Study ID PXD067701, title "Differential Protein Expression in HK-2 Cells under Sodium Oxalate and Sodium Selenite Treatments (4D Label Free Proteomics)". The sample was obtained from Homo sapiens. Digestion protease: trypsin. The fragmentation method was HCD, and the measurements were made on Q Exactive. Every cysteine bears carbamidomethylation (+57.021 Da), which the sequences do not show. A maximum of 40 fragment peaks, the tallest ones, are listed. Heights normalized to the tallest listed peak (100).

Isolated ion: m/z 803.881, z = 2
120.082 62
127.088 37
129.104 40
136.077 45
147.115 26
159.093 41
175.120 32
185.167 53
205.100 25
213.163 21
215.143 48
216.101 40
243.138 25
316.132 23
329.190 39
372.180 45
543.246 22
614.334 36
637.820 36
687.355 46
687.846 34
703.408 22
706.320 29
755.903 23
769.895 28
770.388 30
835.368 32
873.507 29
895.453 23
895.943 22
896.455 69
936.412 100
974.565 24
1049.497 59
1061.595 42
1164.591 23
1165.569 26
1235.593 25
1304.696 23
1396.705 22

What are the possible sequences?
EIEWITEYACHR
P(correct): 0.99
Competing matches: none close

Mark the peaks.
y1 (175.120); y4 (543.246); y5 (706.320); y6 (835.368); y7 (936.412); y8 (1049.497); y9 (1235.593); b2 (243.138); b3 (372.180); a2 (215.143); Y immonium (136.077); W immonium (159.093)

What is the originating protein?
Cation-independent mannose-6-phosphate receptor (IGF2R, P11717), residues 309 to 320.